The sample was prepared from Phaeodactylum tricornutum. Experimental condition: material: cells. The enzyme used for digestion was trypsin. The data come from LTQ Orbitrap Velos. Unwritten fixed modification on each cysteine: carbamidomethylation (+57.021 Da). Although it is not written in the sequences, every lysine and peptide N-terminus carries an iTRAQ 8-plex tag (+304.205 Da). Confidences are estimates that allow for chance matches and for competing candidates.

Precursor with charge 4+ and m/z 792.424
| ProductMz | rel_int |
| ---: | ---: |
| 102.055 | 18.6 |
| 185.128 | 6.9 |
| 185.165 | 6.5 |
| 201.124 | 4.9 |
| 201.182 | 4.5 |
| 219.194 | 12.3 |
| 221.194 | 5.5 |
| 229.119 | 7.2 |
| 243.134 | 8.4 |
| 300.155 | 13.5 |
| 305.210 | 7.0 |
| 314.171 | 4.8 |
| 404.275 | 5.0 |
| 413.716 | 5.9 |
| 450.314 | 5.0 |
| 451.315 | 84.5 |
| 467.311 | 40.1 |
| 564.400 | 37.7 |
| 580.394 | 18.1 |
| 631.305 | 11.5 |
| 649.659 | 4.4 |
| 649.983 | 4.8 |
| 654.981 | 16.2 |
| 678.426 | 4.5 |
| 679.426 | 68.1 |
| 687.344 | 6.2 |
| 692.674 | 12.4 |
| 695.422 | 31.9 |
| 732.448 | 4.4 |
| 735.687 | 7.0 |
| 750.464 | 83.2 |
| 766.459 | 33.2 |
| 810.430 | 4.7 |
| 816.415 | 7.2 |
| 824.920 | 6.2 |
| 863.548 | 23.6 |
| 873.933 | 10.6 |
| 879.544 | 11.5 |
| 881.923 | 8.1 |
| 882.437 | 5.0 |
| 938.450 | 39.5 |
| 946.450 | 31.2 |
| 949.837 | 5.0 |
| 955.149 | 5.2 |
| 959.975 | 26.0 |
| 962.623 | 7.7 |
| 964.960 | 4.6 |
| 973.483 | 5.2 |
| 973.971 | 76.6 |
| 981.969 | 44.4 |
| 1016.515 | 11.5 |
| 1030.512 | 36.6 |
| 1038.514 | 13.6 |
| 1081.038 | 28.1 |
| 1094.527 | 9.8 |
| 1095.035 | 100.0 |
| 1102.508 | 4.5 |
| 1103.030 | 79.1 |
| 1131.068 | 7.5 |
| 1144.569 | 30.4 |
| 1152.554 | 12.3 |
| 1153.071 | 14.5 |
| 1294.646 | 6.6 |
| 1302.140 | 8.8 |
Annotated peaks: 451.315 = y_1, 564.400 = y_2, 679.426 = y_3, 750.464 = y_4, 863.548 = y_5, 962.623 = y_6, 404.275 = b_1, 810.430 = b_4, 881.923 = b_13++, 946.450 = b_14++, 981.969 = b_15++, 1038.514 = b_16++, 1103.030 = b_17++, 1152.554 = b_18++, 1302.140 = b_21++, 732.448 = y_4-H2O, 1094.527 = b_17-NH3++, 185.128 = internal LA, 201.124 = internal EV-CO, 229.119 = internal EV, 243.134 = internal EL, 300.155 = internal LAD, 314.171 = internal ELA, 102.055 = Imm-E, 305.210 = cleaved tag
Proposed peptide: VYNELANAESH[+15.9949]VDEAIEVLADLK - uncertain
Precursor neutral mass: 3165.667 Da